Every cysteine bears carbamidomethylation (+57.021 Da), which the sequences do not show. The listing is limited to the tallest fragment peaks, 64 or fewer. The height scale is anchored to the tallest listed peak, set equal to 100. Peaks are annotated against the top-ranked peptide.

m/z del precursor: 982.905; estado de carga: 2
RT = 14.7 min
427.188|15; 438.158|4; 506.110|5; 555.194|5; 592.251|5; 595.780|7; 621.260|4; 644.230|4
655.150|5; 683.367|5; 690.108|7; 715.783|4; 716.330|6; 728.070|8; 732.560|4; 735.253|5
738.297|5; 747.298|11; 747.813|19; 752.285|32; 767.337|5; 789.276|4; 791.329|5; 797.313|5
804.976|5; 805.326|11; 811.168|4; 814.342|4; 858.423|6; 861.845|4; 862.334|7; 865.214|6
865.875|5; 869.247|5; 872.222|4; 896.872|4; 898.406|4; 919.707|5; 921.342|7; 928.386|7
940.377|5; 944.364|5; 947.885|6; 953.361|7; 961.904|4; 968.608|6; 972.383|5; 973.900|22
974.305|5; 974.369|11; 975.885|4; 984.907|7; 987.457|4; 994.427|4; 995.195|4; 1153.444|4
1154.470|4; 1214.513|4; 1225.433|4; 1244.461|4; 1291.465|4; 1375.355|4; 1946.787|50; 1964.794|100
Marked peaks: 592.251 [y5], 752.285 [y6 +C], 1153.444 [y9 +CLQ], 747.298 [y12^2+ +PNE], 896.872 [y15^2+ +ANN], 972.383 [b9], 735.253 [y6-NH3], 738.297 [y12-H2O^2+], 973.900 [prec-H2O^2+], 1964.794 [prec]
Best match: ATANNPNECLQCNCNGK
Certainty: 90%
Modified residues: only the fixed ones | Chemical formula: C74H121N27O30S3 | Explained intensity: 36% | Neutral mass: 1963.795 Da | Order taken from the database: A1-T2, A3-N5, P6-E8, L10-Q11, N13-K17

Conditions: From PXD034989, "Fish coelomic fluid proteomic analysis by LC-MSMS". Protease: trypsin. The data come from timsTOF Pro.